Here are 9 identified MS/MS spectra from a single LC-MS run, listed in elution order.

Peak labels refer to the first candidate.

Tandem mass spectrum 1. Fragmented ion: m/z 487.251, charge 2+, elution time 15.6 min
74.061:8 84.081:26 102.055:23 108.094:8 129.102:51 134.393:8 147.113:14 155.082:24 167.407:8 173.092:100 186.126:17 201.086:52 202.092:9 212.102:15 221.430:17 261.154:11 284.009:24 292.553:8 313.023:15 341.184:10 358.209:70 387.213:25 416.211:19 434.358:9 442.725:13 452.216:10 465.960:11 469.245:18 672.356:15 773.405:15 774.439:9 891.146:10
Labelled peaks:
- 74.061: imm. T
- 84.081: imm. K-NH3
- 102.055: imm. E
- 129.102: y1-H2O
- 147.113: y1
- 173.092: a2
- 201.086: b2
- 212.102: int. PN
- 261.154: y2
- 341.184: y3-NH3
- 358.209: y3
- 387.213: y7²⁺
- 416.211: int. ETGK
- 442.725: y8-H2O²⁺
- 469.245: b5-H2O
- 672.356: y6
- 773.405: y7
Peptide: AETGKEPNK (confident, 99%)
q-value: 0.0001
Organism: Streptococcus pneumoniae
Precursor neutral mass: 972.487 Da
Residues the ladder does not order: A1-E2, G4-E6

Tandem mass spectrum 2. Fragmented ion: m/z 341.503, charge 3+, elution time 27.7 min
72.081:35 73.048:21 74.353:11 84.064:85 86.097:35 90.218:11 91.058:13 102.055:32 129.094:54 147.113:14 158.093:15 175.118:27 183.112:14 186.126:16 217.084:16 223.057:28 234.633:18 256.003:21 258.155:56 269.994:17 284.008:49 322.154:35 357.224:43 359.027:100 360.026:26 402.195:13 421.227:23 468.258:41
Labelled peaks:
- 72.081: imm. V
- 102.055: imm. E
- 158.093: y1-NH3
- 175.118: y1
- 186.126: b2
- 258.155: y2-CH4SO
- 322.154: y2
- 357.224: y3-CH4SO
- 402.195: b4
- 421.227: y3
Peptide: GKTDAEVM(ox)R (confident, 99%)
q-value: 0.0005
Organism: Streptococcus pneumoniae
Precursor neutral mass: 1021.487 Da
Residues the ladder does not order: G1-K2, T3-D4, A5-E6

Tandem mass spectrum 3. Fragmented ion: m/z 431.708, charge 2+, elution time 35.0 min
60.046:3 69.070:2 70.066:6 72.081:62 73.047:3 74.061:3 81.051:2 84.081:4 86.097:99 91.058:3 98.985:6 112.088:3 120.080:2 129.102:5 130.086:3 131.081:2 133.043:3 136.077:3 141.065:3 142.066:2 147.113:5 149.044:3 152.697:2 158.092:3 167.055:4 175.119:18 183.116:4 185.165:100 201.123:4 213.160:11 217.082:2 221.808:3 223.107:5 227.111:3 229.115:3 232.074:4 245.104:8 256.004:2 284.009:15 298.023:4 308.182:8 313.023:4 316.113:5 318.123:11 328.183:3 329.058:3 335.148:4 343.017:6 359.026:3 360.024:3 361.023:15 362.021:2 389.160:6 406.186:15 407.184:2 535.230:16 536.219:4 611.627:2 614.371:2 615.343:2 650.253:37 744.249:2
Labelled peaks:
- 72.081: imm. V
- 86.097: imm. L/I
- 133.043: imm. C(cam)
- 158.092: y1-NH3
- 175.119: y1
- 185.165: a2
- 213.160: b2
- 232.074: int. AC(cam)
- 316.113: int. DEA
- 318.123: y2-NH3
- 328.183: b3
- 335.148: y2
- 389.160: y3-NH3
- 406.186: y3
- 535.230: y4
- 650.253: y5
Peptide: VIDEAC(cam)R (confident, 99%)
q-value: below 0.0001
Organism: Streptococcus pneumoniae
Precursor neutral mass: 861.401 Da
Residues the ladder does not order: V1-I2

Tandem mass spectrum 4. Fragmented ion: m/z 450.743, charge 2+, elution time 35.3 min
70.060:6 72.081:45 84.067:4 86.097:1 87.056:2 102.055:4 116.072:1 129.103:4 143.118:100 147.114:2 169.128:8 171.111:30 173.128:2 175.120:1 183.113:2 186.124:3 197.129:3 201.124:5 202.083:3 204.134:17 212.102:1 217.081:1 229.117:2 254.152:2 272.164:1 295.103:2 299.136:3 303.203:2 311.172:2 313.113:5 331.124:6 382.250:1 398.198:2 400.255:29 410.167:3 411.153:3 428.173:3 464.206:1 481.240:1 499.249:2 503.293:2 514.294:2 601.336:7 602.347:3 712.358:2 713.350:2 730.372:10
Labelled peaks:
- 72.081: imm. V
- 87.056: imm. N
- 102.055: imm. E
- 129.103: y1-H2O
- 143.118: a2
- 147.114: y1
- 171.111: b2
- 186.124: y2-H2O
- 197.129: int. PV
- 201.124: int. VE-CO
- 202.083: int. SN
- 204.134: y2
- 212.102: int. NP
- 217.081: int. ES
- 229.117: int. VE
- 254.152: int. PVG
- 272.164: a3
- 299.136: int. SNP
- 303.203: y3
- 311.172: int. NPV
- 313.113: int. ESN-H2O
- 331.124: int. ESN
- 400.255: y4
- 514.294: y5
- 601.336: y6
- 712.358: y7-H2O
- 713.350: y7-NH3
- 730.372: y7
Peptide: AVESNPVGK (confident, 99%)
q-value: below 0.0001
Organism: Streptococcus pneumoniae
Precursor neutral mass: 899.471 Da
Residues the ladder does not order: A1-V2

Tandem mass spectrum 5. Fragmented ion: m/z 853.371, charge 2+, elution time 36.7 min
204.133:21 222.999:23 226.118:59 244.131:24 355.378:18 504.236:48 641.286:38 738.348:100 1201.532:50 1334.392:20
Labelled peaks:
- 204.133: y2
- 226.118: b3-H2O
- 244.131: b3
- 504.236: y6
- 738.348: y8
- 1201.532: y12
Peptide: GSVM(ox)NPNDHPHGGGEGK (probable, 90%)
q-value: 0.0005
Organism: Streptococcus pneumoniae
Precursor neutral mass: 1704.727 Da
Residues the ladder does not order: G1-V3, M4-N5, P6-H9, P10-H11, G12-E15, G16-K17

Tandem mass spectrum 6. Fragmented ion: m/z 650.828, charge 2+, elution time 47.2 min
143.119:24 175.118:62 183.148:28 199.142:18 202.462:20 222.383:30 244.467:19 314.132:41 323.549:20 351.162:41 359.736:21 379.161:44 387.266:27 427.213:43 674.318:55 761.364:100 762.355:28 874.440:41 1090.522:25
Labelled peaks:
- 175.118: y1
- 183.148: a2
- 427.213: b4
- 674.318: y6
- 761.364: y7
- 874.440: y8
- 1090.522: y10
Peptide: LPSELSGGEQQR (probable, 90%)
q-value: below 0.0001
Organism: Streptococcus pneumoniae
Precursor neutral mass: 1299.641 Da
Residues the ladder does not order: L1-P2, S3-E4, G7-Q11

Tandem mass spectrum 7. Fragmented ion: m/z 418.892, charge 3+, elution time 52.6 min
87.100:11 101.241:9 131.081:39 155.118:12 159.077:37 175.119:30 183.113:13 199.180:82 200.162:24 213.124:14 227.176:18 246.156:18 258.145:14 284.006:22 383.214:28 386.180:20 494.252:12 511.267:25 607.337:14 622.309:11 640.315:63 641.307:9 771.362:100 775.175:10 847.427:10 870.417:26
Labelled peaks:
- 131.081: int. SA-CO
- 159.077: int. SA
- 175.119: y1
- 199.180: a2
- 227.176: b2
- 246.156: y2
- 258.145: int. SAV
- 383.214: y3
- 386.180: y6²⁺
- 494.252: y4-NH3
- 511.267: y4
- 622.309: y5-H2O
- 640.315: y5
- 771.362: y6
- 870.417: y7
Peptide: LLSAVMEQHAR (confident, 99%)
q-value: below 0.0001
Organism: Streptococcus pneumoniae
Precursor neutral mass: 1253.654 Da
Residues the ladder does not order: S3-A4

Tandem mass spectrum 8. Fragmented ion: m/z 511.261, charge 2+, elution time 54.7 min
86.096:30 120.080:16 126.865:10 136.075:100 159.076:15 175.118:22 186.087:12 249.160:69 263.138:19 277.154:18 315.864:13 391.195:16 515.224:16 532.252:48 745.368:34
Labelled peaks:
- 86.096: imm. L/I
- 136.075: imm. Y
- 175.118: y1
- 249.160: a2
- 277.154: b2
- 391.195: b3
- 515.224: y4-NH3
- 532.252: y4
- 745.368: y6
Peptide: YINVPMER (confident, 99%)
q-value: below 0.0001
Organism: Streptococcus pneumoniae
Precursor neutral mass: 1020.507 Da
Residues the ladder does not order: Y1-I2, P5-E7

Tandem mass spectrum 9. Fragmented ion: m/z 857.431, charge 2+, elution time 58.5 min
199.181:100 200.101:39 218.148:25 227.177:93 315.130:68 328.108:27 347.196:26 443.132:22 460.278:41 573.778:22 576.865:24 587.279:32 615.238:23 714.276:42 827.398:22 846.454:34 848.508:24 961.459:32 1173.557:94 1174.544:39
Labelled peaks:
- 199.181: a2
- 200.101: int. AGA
- 218.148: y2
- 227.177: b2
- 315.130: int. AGAD
- 347.196: y3
- 460.278: y4
- 587.279: y11²⁺
- 846.454: y8
- 1173.557: y11
Peptide: LLAGADPDDGTEVIEAK (probable, 90%)
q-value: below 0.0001
Organism: Streptococcus pneumoniae
Precursor neutral mass: 1712.847 Da
Residues the ladder does not order: A3-D6, P7-D9, G10-V13, A16-K17

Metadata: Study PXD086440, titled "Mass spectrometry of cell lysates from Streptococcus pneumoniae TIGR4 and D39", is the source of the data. The study covers Streptococcus pneumoniae TIGR4 and Streptococcus pneumoniae D39. The peptides result from digestion with trypsin. The instrument in this experiment was Q Exactive HF.